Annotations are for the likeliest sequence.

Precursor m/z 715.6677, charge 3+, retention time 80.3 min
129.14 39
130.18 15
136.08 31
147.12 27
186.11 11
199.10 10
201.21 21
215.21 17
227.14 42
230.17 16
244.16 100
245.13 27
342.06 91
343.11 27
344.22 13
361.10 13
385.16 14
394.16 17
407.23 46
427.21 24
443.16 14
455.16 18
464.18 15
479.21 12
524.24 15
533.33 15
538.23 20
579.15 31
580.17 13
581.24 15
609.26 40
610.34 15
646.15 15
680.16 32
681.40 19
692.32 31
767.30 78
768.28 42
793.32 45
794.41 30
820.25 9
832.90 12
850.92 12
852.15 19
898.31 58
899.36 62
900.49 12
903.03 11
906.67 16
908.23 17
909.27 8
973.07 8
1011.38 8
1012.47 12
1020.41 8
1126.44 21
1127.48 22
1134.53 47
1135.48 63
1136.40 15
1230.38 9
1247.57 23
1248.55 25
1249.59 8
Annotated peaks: 147.12 = y1 | 244.16 = y2 | 407.23 = y3 | 538.23 = y4 | 609.26 = y5 | 680.16 = y6 | 767.30 = y7 | 898.31 = y8 | 1011.38 = y9 | 1126.44 = y10 | 899.36 = y16^2+ | 186.11 = b2 | 464.18 = b4 | 579.15 = b5 | 692.32 = b6 | 793.32 = b7 | 1134.53 = b10 | 1247.57 = b11 | 129.14 = y1-18 | 227.14 = y2-17 | 136.08 = immonium Y | 580.17 = b5 M+1 | 610.34 = y5 M+1 | 768.28 = y7 M+1 | 794.41 = b7 M+1
Candidates:
1. GKYDDITPEDIMSAAMYPK (99%)
Chemical formula: C94H145N21O32S2
Monoisotopic mass: 2143.9806 Da
Explained intensity: 56%
Cleavages seen: 16 of 18
Source protein: Pyruvate carboxylase (pc.L, A0A974D4L2)
Taxon: Xenopus laevis
Observed mass: 2143.981 Da
Residues whose order the peaks leave open: G1-K2, P8-E9

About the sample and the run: This sample is of Xenopus laevis origin. The sample: material: egg extract; extract: biotinylated H3.3 N-terminal tail peptide pull-down, streptavidin beads. Digestion was done with trypsin. Spectra from Orbitrap Fusion, fragmentation method HCD. Fragment m/z values are accurate only to about 0.5.